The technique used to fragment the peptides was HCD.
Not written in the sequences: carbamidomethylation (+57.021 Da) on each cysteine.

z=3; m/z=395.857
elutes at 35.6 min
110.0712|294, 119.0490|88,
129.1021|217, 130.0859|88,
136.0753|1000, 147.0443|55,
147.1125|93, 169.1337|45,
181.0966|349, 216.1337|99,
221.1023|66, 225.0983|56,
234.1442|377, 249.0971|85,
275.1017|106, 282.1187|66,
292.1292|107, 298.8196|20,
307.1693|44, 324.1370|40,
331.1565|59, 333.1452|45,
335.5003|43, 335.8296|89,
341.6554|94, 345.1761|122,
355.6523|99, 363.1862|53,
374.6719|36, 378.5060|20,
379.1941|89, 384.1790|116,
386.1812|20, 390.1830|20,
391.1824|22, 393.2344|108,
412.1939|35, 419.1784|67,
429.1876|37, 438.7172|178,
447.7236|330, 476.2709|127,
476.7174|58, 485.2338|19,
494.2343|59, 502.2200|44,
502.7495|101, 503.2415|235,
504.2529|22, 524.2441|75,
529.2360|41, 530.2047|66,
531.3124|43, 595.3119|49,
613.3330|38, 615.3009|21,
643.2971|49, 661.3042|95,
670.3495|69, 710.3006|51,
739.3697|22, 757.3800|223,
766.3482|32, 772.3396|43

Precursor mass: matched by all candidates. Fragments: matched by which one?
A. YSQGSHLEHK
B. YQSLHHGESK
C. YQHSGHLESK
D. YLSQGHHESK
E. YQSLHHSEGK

Select C (YQHSGHLESK). The b and y ion matches total 1 for A, 8 for B, 16 for C, 5 for D and 4 for E.

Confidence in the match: high, 99%
Assignments: imm H 110.0712, y1-H2O 129.1021, y1-NH3 130.0859, imm Y 136.0753, y1 147.1125, y2-H2O 216.1337, internal HS 225.0983, y2 234.1442, b2-NH3 275.1017, internal HSG 282.1187, b2 292.1292, y8+++ 298.8196, y5++ 307.1693, y3-H2O 345.1761, b6++ 355.6523, y3 363.1862, y7++ 379.1941, prec-NH3+++ 390.1830, b7++ 412.1939, internal HSGH 419.1784, b3 429.1876, y8-H2O++ 438.7172, y8++ 447.7236, y4 476.2709, b8++ 476.7174, y9-H2O++ 502.7495, y9-NH3++ 503.2415, y5-H2O 595.3119, y5 613.3330, y6 670.3495, b6 710.3006, y7-H2O 739.3697, y7 757.3800